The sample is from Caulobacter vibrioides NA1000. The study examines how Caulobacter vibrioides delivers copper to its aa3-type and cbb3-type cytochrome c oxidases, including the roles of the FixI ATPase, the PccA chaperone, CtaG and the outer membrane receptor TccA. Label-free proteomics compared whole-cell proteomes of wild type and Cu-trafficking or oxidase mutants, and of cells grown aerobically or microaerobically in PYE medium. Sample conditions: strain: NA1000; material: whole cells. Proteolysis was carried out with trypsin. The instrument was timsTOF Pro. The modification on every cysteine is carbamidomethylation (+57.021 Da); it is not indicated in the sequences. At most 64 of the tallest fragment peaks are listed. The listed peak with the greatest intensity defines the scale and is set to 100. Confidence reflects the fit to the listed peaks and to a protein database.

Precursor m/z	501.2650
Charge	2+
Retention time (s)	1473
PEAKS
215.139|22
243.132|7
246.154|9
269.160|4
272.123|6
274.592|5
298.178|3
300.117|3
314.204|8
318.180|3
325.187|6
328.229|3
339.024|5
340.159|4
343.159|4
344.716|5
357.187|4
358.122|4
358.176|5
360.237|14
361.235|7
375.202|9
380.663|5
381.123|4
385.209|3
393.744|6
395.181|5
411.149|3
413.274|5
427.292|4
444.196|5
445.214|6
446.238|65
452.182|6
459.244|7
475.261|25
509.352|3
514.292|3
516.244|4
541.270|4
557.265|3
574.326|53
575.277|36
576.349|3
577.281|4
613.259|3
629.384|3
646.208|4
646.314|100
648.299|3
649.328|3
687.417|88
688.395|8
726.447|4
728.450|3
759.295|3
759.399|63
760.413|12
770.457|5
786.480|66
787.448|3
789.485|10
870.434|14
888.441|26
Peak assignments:
mz,ion
215.139,a2
243.132,b2
272.123,VDG internal
446.238,y4
557.265,y5-18
575.277,y5
646.314,y6
759.399,y7
870.434,y8-18
888.441,y8
Suggested sequence: LEIAEVDGR, probability 99%
Formula: C42H72N12O16; Bonds covered: 5 of 8; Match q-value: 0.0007; Protein: Penicillin-binding protein (CA606_03705, A0A290MHN8); Observed mass: 1000.515 Da; Residues whose order the peaks leave open: V6-R9
Looks chimeric with: TLVLVDGKR (2+, m/z 500.81): b3 314.204, y3 360.237, b4 427.292, y4 475.261, y5 574.326, y6 687.417, y7 786.480